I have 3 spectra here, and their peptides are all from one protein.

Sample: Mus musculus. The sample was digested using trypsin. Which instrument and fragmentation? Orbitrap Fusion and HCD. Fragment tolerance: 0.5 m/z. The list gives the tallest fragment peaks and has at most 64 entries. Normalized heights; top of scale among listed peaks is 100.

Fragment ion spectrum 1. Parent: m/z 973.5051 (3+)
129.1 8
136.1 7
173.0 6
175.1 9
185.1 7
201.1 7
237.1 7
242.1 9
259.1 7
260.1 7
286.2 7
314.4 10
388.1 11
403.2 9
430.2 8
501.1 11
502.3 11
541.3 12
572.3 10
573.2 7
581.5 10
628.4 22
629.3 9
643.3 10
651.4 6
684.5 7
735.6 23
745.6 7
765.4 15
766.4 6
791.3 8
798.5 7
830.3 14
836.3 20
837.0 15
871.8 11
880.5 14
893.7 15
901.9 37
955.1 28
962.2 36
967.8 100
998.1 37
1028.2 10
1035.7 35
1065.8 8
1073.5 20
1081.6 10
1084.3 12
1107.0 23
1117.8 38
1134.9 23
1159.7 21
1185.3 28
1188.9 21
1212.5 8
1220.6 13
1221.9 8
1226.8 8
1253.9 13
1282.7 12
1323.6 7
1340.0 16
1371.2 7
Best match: ESPVHTTINDGLSSLFNIIDHSPIGVR
Confidence: 99%
Could also be: n/a
Peaks accounted for: [(175.1, "y1+"), (541.3, "y5+"), (628.4, "y6+"), (765.4, "y7+"), (880.5, "y8+"), (1220.6, "y11+"), (684.5, "y12++"), (1084.3, "y20++"), (1134.9, "y21++"), (1185.3, "y22++"), (1253.9, "y23++"), (836.3, "y23+++"), (901.9, "y25+++"), (651.4, "b6+"), (286.2, "a3+"), (967.8, "precursor-H2O+++"), (629.3, "y6+ 13C"), (766.4, "y7+ 13C")]

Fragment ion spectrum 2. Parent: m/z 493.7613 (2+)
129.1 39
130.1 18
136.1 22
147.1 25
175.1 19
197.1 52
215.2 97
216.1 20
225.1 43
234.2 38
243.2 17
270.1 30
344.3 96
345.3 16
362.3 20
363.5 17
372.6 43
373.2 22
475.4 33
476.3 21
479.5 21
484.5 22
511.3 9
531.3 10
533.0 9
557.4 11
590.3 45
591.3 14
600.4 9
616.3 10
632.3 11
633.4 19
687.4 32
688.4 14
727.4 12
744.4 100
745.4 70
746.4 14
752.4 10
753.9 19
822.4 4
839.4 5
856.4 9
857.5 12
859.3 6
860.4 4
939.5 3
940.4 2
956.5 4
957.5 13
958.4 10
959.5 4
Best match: ELGPDLQSK
Confidence: 99%
Could also be: n/a
Peaks accounted for: [(147.1, "y1+"), (234.2, "y2+"), (362.3, "y3+"), (475.4, "y4+"), (590.3, "y5+"), (687.4, "y6+"), (344.3, "y6++"), (744.4, "y7+"), (372.6, "y7++"), (857.5, "y8+"), (243.2, "b2+"), (129.1, "y1-H2O+"), (727.4, "y7-NH3+"), (839.4, "y8-H2O+"), (225.1, "b2-H2O+"), (822.4, "b8-H2O+"), (215.2, "a2+"), (591.3, "y5+ 13C"), (688.4, "y6+ 13C")]

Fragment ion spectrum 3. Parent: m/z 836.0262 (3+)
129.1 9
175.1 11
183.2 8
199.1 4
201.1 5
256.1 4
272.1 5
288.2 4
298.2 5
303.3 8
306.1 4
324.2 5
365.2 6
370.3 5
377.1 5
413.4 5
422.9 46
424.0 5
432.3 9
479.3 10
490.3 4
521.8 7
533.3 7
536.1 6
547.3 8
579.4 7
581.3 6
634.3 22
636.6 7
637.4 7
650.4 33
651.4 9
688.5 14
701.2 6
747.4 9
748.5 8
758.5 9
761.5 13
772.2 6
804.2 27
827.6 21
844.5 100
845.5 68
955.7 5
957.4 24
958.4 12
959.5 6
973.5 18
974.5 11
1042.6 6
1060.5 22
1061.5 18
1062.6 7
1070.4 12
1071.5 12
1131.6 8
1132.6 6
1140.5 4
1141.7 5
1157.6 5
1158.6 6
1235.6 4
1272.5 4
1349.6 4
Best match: INHTDSSSDLSDCASEPLSDEQR
Confidence: 99%
Could also be: n/a
Peaks accounted for: [(175.1, "y1+"), (303.3, "y2+"), (432.3, "y3+"), (547.3, "y4+"), (634.3, "y5+"), (747.4, "y6+"), (844.5, "y7+"), (422.9, "y7++"), (973.5, "y8+"), (1060.5, "y9+"), (1131.6, "y10+"), (1349.6, "y12+"), (365.2, "b3+"), (183.2, "b3++"), (581.3, "b5+"), (957.4, "b9+"), (479.3, "b9++"), (1070.4, "b10+"), (579.4, "b11++"), (1272.5, "b12+"), (688.5, "b13++"), (650.4, "b6-H2O+"), (758.5, "b15-H2O++"), (845.5, "y7+ 13C"), (958.4, "b9+ 13C"), (974.5, "y8+ 13C"), (1061.5, "y9+ 13C"), (1132.6, "y10+ 13C")]

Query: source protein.
Microtubule cross-linking factor 1 (Mtcl1, Q3UHU5).